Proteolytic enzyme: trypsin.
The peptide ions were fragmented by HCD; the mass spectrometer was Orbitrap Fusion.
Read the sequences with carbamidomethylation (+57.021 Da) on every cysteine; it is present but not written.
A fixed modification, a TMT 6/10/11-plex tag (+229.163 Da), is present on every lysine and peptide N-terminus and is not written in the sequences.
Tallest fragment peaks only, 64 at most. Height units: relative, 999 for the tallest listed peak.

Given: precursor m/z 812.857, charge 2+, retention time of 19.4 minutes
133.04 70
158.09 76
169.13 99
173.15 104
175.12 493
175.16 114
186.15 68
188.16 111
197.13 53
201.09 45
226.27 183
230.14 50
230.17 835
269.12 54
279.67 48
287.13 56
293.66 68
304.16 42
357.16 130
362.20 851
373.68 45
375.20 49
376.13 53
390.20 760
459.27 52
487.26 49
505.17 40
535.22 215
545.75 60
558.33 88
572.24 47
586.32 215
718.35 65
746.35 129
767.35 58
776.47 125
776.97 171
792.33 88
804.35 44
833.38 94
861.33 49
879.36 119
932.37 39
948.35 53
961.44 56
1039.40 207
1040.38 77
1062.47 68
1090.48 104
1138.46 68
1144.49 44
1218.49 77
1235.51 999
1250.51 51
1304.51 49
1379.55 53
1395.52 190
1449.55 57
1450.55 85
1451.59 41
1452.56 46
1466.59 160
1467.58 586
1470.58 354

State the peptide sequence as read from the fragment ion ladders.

Precursor m/z 812.857, charge 2+, neutral mass 1623.699 Da.

y series, C-terminal residue first, counted from water plus a proton (19.018):
y1 175.12: +156.10 = R
y2 304.16: +129.04 = E
y3 375.20: +71.04 = A
y4 535.22: +160.02 = C(+57.02)
y6 792.33: +257.11 = a gap (could be A + W, or E + Q, in either order)
y7 879.36: +87.03 = S
y8 1039.40: +160.04 = C(+57.02)
y9 1138.46: +99.06 = V
y10 1235.51: +97.05 = P
Subtract the last y ion from the whole peptide (MH+): 389.20 = C(+57.02) with the terminal +229.16

b-ion series, N-terminus onward, starting at 1.007 (a proton):
b1 390.20: +389.19 = C(+57.02) with the terminal +229.16
b2 487.26: +97.06 = P
b3 586.32: +99.06 = V
b4 746.35: +160.03 = C(+57.02)
b5 833.38: +87.03 = S
b6 961.44: +128.06 = Q
b7 1090.48: +129.04 = E
b8 1250.51: +160.03 = C(+57.02)
What remains between the final b ion and the whole peptide (MH+, less water)? 356.19 = an unresolved gap

The peptide comes out as CPVCSQECAER, calculated mass 1623.701 Da.

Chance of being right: 0.99
Assigned peaks:
y1 175.12
y2 304.16
y3 375.20
y4 535.22
y6 792.33
y7 879.36
y8 1039.40
y9 1138.46
y10 1235.51
b1 390.20
b2 487.26
b3 586.32
b4 746.35
b5 833.38
b6 961.44
b7 1090.48
b8 1250.51
y1-17 158.09
y2-17 287.13
y10-17 1218.49
b9-17 1304.51
a1 362.20
a3 558.33
a4 718.35
precursor-17(2+) 804.35
internal PV-28 169.13
internal PV 197.13
internal AE 201.09
internal PVC 357.16
internal CSQ 376.13
internal CSQE 505.17
Imm-C(cam) 133.04
cleaved tag 230.17